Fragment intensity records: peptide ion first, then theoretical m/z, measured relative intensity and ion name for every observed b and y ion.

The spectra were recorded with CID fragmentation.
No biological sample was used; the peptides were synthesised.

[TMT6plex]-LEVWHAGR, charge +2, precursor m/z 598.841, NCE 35
343.25	400	b1
440.24	200	y4
447.76	799	b5²⁺
472.30	999	b2
483.27	599	b6²⁺
511.78	400	b7²⁺
571.37	799	b3
626.32	599	y5
725.38	799	y6
757.44	799	b4
854.43	799	y7
894.50	400	b5
1022.56	400	b7

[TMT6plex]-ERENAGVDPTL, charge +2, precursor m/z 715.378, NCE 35
233.15	10	y2
330.20	100	y3
359.21	20	b1
415.22	10	b5²⁺
443.73	60	b6²⁺
445.23	20	y4
493.27	50	b7²⁺
515.31	150	b2
550.78	999	b8²⁺
599.31	50	b9²⁺
644.36	30	b3
649.83	180	b10²⁺
672.36	10	y7
758.40	20	b4
786.40	10	y8
829.44	20	b5
886.46	30	b6
985.53	90	b7
1071.54	20	y10
1100.55	360	b8

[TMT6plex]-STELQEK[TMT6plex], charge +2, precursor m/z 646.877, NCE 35
317.20	300	b1
376.28	999	y1
418.25	220	b2
505.32	470	y2
547.29	939	b3
633.38	500	y3
660.38	370	b4
746.46	859	y4
788.44	589	b5
875.50	290	y5
917.48	859	b6
976.55	569	y6

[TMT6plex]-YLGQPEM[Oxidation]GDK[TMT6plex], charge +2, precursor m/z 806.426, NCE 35
376.28	859	y1
393.23	300	b1
461.23	40	y6²⁺
491.30	30	y2
506.32	300	b2
548.32	110	y3
563.34	160	b3
610.31	20	y9²⁺
691.40	999	b4
695.36	130	y4
788.45	70	b5
824.40	30	y5
917.49	210	b6
921.45	679	y6
1049.51	30	y7
1064.53	40	b7
1106.53	290	y8
1121.55	20	b8
1219.62	160	y9
1236.58	689	b9

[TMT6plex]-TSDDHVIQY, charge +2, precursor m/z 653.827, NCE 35
310.14	100	y2
393.18	380	b5²⁺
423.22	80	y3
442.72	649	b6²⁺
499.26	519	b7²⁺
522.29	10	y4
533.28	120	b3
563.29	999	b8²⁺
648.30	40	b4
774.38	40	y6
785.36	150	b5
884.43	430	b6
889.41	20	y7
997.52	539	b7

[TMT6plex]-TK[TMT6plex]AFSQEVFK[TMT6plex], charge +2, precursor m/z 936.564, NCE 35
331.22	70	b1
376.28	679	y1
483.78	20	y6²⁺
523.34	779	y2
561.34	50	b6²⁺
592.83	20	y8²⁺
622.41	639	y3
625.86	320	b7²⁺
675.40	340	b8²⁺
688.48	480	b2
748.93	320	b9²⁺
751.46	200	y4
759.51	310	b3
771.46	509	y9²⁺
879.51	220	y5
906.58	819	b4
966.55	380	y6
993.61	240	b5
1113.61	400	y7
1121.67	340	b6
1184.65	420	y8
1250.71	999	b7
1349.78	899	b8
1496.85	689	b9
1541.91	230	y9

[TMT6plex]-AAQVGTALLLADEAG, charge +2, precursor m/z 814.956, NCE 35
301.21	67	b1
372.24	67	b2
462.18	133	y5
500.30	333	b3
575.27	400	y6
599.37	266	b4
656.39	133	b5
688.35	266	y7
757.44	266	b6
828.48	333	b7
872.47	67	y9
941.56	533	b8
1030.54	133	y11
1054.65	999	b9
1129.61	67	y12
1167.73	732	b10
1238.77	333	b11
1353.79	67	b12

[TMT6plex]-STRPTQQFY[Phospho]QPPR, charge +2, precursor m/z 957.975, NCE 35
369.22	140	y3
418.25	30	b2
444.19	10	y6²⁺
497.28	30	y4
514.79	30	b7²⁺
574.35	150	b3
671.40	30	b4
709.84	80	b9²⁺
740.31	30	y5
749.35	10	y11²⁺
772.45	60	b5
773.87	40	b10²⁺
799.88	50	y12²⁺
822.39	60	b11²⁺
870.92	120	b12²⁺
887.38	220	y6
900.51	999	b6
1028.57	60	b7
1175.64	20	b8
1244.55	50	y9
1341.60	150	y10
1418.67	40	b9
1546.73	190	b10
1643.78	10	b11
1740.83	30	b12

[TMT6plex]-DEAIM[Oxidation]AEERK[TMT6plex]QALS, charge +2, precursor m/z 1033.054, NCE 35
474.24	200	b2
658.36	200	b4
860.96	599	y13²⁺
888.47	400	b11²⁺
923.99	599	b12²⁺
931.59	400	y6
980.53	999	b13²⁺
1005.48	400	b7
1060.63	400	y7

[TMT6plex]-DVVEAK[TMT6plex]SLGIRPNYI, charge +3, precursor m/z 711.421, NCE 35
295.17	27	y2
345.20	356	b1
409.21	14	y3
416.74	82	y7²⁺
444.27	178	b2
473.28	27	y8²⁺
506.26	110	y4
516.80	14	y9²⁺
543.33	438	b3
550.84	178	b6²⁺
594.36	260	b7²⁺
650.90	205	b8²⁺
662.36	301	y5
672.38	452	b4
679.41	999	b9²⁺
695.42	246	y10²⁺
730.94	383	y11²⁺
735.95	260	b10²⁺
743.41	110	b5
775.45	68	y6
795.46	246	y12²⁺
814.00	219	b11²⁺
832.47	233	y7
845.00	164	y13²⁺
862.53	41	b12²⁺
894.53	342	y14²⁺
919.55	41	b13²⁺
945.55	123	y8
1001.08	41	b14²⁺
1032.58	164	y9